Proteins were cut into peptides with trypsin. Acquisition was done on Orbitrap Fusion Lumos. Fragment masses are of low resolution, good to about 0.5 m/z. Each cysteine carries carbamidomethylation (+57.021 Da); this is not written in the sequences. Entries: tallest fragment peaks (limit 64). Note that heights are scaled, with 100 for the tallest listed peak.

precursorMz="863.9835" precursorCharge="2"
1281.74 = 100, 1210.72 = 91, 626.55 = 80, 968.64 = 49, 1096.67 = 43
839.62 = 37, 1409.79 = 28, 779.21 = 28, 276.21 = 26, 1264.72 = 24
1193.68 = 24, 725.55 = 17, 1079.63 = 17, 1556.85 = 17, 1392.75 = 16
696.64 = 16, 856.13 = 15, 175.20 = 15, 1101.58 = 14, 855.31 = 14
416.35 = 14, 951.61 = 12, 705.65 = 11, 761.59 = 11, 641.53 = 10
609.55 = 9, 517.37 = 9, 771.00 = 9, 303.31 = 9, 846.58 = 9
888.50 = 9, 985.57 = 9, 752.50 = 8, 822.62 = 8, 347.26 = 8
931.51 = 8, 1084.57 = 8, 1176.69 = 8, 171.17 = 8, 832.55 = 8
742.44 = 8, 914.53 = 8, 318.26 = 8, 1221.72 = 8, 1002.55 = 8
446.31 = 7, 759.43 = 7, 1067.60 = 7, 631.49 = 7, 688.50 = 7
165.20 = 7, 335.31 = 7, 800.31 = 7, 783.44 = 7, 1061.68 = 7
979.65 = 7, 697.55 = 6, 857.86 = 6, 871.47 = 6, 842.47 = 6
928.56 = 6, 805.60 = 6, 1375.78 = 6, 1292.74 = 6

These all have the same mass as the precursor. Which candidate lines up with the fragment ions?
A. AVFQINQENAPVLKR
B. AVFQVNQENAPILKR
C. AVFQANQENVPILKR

Answer: C

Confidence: firm
Peak assignments: y1 = 175.20 | y2 = 303.31 | y3 = 416.35 | y5 = 626.55 | y6 = 725.55 | y7 = 839.62 | y8 = 968.64 | y9 = 1096.67 | y10 = 1210.72 | y11 = 1281.74 | y11^2+ = 641.53 | y12 = 1409.79 | y12^2+ = 705.65 | y13 = 1556.85 | y13^2+ = 779.21 | b2 = 171.17 | b3 = 318.26 | b4 = 446.31 | b5 = 517.37 | b6 = 631.49 | b7 = 759.43 | b8 = 888.50 | b9 = 1002.55 | b10 = 1101.58 | y7-17 = 822.62 | y8-17 = 951.61 | y9-17 = 1079.63 | y10-17 = 1193.68 | y11-17 = 1264.72 | y12-17 = 1392.75 | y12-18^2+ = 696.64 | b7-17 = 742.44 | b8-17 = 871.47 | b9-17 = 985.57 | b10-17 = 1084.57 | precursor-18^2+ = 855.31